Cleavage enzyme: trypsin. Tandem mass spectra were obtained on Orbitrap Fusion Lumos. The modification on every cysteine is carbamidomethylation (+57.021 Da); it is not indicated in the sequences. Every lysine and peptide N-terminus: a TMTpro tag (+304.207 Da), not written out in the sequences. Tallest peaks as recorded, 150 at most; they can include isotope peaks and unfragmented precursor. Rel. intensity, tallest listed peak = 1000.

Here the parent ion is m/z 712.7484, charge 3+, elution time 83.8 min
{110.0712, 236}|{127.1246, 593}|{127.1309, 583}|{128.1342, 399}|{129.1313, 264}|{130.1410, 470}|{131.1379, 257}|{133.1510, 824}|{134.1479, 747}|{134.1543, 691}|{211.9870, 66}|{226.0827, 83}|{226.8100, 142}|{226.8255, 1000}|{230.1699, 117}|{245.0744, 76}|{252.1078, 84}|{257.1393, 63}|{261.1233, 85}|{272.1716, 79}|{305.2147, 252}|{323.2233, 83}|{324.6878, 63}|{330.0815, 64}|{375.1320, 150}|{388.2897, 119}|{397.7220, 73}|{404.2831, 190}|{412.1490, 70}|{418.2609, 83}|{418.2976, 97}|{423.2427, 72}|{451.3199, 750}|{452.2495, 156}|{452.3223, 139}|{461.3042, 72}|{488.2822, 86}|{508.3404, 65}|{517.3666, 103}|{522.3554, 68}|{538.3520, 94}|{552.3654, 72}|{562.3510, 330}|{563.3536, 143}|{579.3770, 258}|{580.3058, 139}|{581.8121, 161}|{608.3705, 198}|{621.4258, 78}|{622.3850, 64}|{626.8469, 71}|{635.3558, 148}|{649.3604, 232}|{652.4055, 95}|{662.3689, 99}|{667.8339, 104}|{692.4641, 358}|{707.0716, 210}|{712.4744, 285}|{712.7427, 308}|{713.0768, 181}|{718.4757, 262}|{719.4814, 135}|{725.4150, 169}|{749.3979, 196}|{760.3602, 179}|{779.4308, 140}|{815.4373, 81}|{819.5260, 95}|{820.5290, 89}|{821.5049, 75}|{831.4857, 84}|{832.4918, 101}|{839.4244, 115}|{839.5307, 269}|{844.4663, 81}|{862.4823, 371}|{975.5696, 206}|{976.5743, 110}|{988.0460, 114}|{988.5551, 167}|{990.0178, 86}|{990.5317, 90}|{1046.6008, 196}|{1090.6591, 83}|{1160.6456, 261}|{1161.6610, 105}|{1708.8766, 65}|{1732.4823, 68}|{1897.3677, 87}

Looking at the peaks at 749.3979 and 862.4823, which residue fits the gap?
Peak-to-peak difference 113.0844; matches leucine or isoleucine (L/I), residue mass 113.0841.

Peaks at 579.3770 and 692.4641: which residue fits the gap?
That is a gap of 113.0871, so it matches leucine or isoleucine (L/I) (residue mass 113.0841).

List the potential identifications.
  EDISLLANHFLQK, probability 99%

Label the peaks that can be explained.
451.3199,y1
579.3770,y2
692.4641,y3
839.5307,y4
662.3689,b3
749.3979,b4
862.4823,b5
975.5696,b6
1046.6008,b7
1160.6456,b8
649.3604,b9 2+
779.4308,b11 2+
562.3510,y2-NH3
844.4663,b5-H2O
707.0716,p-NH3 3+
712.7427,p 3+
110.0712,Imm-H
305.2147,whole tag
127.1246,reporter
127.1309,reporter
128.1342,reporter
129.1313,reporter
130.1410,reporter
131.1379,reporter
133.1510,reporter
134.1479,reporter
134.1543,reporter
452.3223,y1 M+1
563.3536,y2-NH3 M+1
713.0768,p 3+ M+1
976.5743,b6 M+1

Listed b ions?
b3, b4, b5, b6, b7, b8, b9 and b11.